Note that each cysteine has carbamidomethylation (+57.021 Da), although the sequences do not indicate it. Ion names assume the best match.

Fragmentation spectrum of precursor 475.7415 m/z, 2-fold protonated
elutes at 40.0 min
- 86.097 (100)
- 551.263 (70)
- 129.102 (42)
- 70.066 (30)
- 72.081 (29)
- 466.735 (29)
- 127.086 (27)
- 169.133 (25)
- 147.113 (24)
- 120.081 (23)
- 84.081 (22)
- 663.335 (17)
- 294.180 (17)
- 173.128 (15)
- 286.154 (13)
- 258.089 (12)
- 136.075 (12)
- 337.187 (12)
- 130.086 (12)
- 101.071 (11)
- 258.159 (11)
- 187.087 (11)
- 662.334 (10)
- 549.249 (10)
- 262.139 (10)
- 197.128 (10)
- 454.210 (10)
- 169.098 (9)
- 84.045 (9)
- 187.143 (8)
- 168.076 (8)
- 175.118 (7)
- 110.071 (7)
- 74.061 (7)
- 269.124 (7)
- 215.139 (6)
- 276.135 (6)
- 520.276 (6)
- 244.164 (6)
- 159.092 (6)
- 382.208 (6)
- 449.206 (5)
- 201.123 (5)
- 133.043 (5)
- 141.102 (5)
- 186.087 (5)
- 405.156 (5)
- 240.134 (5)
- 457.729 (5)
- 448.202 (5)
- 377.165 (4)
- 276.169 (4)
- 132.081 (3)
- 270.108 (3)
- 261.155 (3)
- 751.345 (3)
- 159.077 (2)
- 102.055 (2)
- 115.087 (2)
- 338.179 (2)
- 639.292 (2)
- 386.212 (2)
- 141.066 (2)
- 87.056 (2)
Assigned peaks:
  147.113 y1+
  294.180 y2+
  454.210 y3+
  551.263 y4+
  276.135 y4++
  186.087 b2+
  129.102 y1-H2O+
  130.086 y1-NH3+
  276.169 y2-H2O+
  168.076 b2-H2O+
  269.124 b3-H2O+
  270.108 b3-NH3+
  382.208 b4-H2O+
  639.292 b6-H2O+
  101.071 a1+
  466.735 parent-H2O++
  141.066 int(GT-H2O)
  159.077 int(GT)
  187.143 int(TL-CO)
  197.128 int(TL-H2O)
  215.139 int(TL)
  258.089 int(PC)
  405.156 int(PCF)
  70.066 immonium P
  74.061 immonium T
  84.045 immonium Q-NH3
  84.081 immonium K-NH3
  86.097 immonium L/I
  120.081 immonium F
  133.043 immonium C(cam)
Proposed peptide: QGTLPCFK
How sure: very strong
Not ruled out: n/a
Chemical formula: C42H67N11O12S
Monoisotopic mass: 949.4691 Da
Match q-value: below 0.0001
Protein: UDP-N-acetylglucosamine diphosphorylase (100118725, A0A7M7G7M0)
Position in protein: 195-202
Species: Nasonia vitripennis
Observed mass: 949.468 Da

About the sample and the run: The sample was sourced from Nasonia vitripennis. Enzyme: trypsin. The measurements were made on Q Exactive HF.